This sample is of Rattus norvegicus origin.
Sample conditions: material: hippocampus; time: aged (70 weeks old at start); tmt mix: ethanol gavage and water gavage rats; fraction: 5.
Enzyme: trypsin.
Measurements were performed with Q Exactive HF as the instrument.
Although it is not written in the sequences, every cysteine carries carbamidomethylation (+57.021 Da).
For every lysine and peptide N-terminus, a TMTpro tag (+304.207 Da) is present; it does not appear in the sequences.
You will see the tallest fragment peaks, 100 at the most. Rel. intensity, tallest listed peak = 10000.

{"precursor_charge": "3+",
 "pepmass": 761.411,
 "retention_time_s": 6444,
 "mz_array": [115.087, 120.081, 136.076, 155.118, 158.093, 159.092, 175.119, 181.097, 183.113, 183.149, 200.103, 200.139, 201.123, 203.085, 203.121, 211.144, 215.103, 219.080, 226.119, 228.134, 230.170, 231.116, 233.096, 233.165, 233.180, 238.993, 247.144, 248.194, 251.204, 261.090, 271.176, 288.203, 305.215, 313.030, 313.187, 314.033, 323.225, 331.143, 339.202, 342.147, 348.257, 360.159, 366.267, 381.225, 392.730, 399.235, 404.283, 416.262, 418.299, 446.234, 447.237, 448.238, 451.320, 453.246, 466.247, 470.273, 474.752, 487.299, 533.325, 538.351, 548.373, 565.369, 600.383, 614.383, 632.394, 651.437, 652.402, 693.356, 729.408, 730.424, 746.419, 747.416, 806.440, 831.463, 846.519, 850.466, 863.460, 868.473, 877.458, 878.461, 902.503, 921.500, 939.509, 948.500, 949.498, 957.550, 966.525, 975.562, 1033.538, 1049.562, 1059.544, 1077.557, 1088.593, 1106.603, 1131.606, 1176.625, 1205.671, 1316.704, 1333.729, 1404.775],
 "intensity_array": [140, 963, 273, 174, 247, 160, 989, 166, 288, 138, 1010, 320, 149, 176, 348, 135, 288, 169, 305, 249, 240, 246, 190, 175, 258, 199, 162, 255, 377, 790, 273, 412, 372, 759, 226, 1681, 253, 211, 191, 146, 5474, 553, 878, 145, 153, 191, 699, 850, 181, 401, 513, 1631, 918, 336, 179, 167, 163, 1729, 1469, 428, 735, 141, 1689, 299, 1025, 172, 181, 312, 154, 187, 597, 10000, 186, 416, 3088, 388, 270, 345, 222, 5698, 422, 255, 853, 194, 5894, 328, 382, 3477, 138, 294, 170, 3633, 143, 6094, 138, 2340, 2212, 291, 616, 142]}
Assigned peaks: y1 = 175.12, y2 = 288.20, y3 = 416.26, y4 = 487.30, y5 = 600.38, y7 = 846.52, y8 = 975.56, y9 = 1106.60, y10 = 1205.67, y11 = 1333.73, y12 = 1404.78, b1 = 404.28, b2 = 533.33, b3 = 632.39, b4 = 747.42, b5 = 878.46, b6 = 949.50, b7 = 1077.56, b8 = 1176.63, y1-17 = 158.09, y2-17 = 271.18, y3-17 = 399.24, y4-17 = 470.27, y6-17 = 730.42, y8-18 = 957.55, y9-18 = 1088.59, y11-17 = 1316.70, b3-18 = 614.38, b4-18 = 729.41, b7-18 = 1059.54, a5 = 850.47, a6 = 921.50, a7 = 1049.56, internal AQ = 200.10, internal QV-28 = 200.14, internal MA = 203.09, internal VM-28 = 203.12, internal VD = 215.10, internal QV = 228.13, internal VM = 231.12, internal ME-28 = 233.10, internal VF = 247.14, internal ME = 261.09, internal LAQ = 313.19, internal MAQ = 331.14, internal VME-18 = 342.15, internal VME = 360.16, immonium F = 120.08, cleaved tag = 305.22
Candidate: VEVDMAQVMEVFLAQLR (0.99)
Modified residues: only the fixed ones; Calculated monoisotopic mass: 2281.2135 Da; Intensity explained: 72%; Source protein: GPI-anchor transamidase component PIGS (Pigs, Q5XI31); Observed mass: 2281.211 Da; Residues whose order the peaks leave open: V11-F12